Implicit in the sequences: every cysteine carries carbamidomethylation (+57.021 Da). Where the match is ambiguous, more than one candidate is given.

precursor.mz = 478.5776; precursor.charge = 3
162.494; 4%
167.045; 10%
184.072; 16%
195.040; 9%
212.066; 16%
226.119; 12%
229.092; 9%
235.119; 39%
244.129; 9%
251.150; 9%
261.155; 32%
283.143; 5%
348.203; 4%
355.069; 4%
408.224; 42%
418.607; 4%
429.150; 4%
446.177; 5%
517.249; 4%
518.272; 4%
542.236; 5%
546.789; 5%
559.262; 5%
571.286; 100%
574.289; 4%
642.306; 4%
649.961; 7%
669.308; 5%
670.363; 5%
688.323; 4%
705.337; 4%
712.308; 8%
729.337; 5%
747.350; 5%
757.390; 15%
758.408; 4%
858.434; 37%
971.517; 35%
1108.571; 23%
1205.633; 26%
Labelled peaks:
m/z 261.155: y2
m/z 408.224: y3
m/z 571.286: y4
m/z 757.390: y6
m/z 858.434: y7
m/z 971.517: y8
m/z 1108.571: y9
m/z 1205.633: y10
m/z 229.092: b2
m/z 244.129: y2-17
m/z 212.066: b2-17
m/z 446.177: b4-17
m/z 559.262: b5-17
m/z 235.119: internal PH
m/z 251.150: internal HI
m/z 348.203: internal PHI
Candidate peptides:
1) NNPHITSVYFNK - secure
Modifications: none
Chemical formula: C65H96N18O19
Mass error: +0.7 ppm
Bonds covered: 8 of 11

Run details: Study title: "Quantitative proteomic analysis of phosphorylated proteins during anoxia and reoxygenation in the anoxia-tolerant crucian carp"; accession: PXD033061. Species of origin: Carassius carassius. The sample: material: brain; extract: phosphopeptides (TiO2 enrichment). Protein digestion was performed with trypsin. MS instrument: Q Exactive.